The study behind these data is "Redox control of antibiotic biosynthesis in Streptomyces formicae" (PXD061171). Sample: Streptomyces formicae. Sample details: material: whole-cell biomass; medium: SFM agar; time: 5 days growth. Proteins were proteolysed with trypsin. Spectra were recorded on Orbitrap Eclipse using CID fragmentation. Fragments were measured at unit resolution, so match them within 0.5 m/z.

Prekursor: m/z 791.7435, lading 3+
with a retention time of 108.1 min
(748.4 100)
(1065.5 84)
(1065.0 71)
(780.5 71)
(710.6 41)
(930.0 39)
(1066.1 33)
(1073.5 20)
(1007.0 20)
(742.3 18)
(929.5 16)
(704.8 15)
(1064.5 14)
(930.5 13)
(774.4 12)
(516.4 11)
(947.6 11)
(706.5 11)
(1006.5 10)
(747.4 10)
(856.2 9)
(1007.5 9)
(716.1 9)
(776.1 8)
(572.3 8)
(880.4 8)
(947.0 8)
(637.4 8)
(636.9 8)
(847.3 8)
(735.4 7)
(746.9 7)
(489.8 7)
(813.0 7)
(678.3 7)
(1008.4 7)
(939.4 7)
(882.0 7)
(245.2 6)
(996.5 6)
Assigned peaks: 245.2 y2, 516.4 y5, 572.3 b8^2, 636.9 b9^2, 929.5 b15^2, 939.4 b6, 996.5 b7, 1006.5 b17-H2O^2, 1065.5 b18^2
Candidates:
1. (tmtpro)-FGSELTGFEQDADGVTAVLL | 60%
2. something else | 40%
Measured neutral mass: 2372.209 Da